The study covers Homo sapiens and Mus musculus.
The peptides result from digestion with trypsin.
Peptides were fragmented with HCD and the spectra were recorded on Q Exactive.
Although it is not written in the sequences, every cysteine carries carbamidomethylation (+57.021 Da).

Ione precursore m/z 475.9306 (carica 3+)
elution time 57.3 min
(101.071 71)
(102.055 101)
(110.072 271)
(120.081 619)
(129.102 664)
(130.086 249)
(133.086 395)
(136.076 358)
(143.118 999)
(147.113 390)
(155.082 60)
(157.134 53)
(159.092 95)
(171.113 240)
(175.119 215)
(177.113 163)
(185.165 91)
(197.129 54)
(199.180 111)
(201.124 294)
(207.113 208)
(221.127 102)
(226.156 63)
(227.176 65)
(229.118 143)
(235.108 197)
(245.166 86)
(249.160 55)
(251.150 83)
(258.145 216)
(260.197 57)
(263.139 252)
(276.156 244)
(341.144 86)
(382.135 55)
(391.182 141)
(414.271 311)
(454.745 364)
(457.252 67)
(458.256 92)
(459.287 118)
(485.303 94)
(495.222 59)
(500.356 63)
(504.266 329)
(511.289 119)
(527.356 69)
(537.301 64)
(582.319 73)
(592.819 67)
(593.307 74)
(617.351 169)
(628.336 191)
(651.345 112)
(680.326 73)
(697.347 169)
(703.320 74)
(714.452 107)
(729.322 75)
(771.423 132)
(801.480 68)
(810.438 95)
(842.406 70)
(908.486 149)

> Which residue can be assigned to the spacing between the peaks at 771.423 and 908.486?
A gap of 137.063 fits histidine (H), residue mass 137.059.

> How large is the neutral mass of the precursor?
1424.770 Da, the result of (m/z minus 1.00728) times 3.

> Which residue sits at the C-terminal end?
That is lysine (K).

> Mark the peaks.
147.113 y1+ +K | 260.197 y2+ +L | 414.271 y4+ +PG | 527.356 y5+ +I | 771.423 y7+ +ED | 908.486 y8+ +H | 454.745 y8++ | 511.289 y9++ +L | 592.819 y10++ +Y | 628.336 y11++ +A | 171.113 b2+ +GL | 129.102 y1-H2O+ | 130.086 y1-NH3+ | 143.118 a2+ | 382.135 int(HED) | 495.222 int(LHED) | 102.055 imm(E) | 110.072 imm(H) | 136.076 imm(Y)

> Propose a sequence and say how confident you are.
GLAYLHEDIPGLK - 99%
Probable co-eluting peptide: DLKPENLLLDEK [z=3] - 229.118 b2+ | 276.156 y2+ | 391.182 y3+ | 504.266 y4+ | 617.351 y5+ | 697.347 b6+ | 810.438 b7+